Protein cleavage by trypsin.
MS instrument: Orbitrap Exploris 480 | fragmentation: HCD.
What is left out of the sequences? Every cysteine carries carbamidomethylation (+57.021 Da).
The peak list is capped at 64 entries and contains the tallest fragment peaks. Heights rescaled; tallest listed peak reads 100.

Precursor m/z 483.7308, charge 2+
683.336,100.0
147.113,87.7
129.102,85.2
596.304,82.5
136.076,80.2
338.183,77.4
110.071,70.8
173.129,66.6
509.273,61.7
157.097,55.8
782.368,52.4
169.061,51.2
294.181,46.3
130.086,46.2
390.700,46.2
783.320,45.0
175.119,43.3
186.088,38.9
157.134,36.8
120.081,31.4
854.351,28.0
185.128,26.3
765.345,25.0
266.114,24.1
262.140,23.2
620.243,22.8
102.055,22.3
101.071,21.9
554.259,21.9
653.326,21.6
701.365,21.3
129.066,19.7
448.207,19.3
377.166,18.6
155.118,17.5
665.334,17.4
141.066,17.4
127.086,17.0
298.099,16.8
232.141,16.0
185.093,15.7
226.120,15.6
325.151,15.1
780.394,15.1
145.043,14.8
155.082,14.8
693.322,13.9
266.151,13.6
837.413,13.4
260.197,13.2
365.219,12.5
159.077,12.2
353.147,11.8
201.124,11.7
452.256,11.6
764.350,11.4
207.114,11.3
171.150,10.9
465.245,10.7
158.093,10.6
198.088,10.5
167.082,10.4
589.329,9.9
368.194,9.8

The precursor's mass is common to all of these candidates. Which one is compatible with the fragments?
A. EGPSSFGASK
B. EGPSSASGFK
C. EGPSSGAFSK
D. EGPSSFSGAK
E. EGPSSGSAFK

Best fit: E
Matching b and y ions: 7 for A, 8 for B, 8 for C, 7 for D and 10 for E.

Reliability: 0.99
Marked peaks:
y(7): 683.336
y(1): 147.113
y(1)-H2O: 129.102
y(6): 596.304
y(5): 509.273
b(2)-H2O: 169.061
y(2): 294.181
y(1)-NH3: 130.086
y(8)²⁺: 390.700
immonium F: 120.081
b(3)-H2O: 266.114
a(1): 102.055
y(7)-H2O: 665.334
y(8): 780.394
y(9): 837.413
y(3): 365.219
a(2): 159.077
b(4)-H2O: 353.147
y(4): 452.256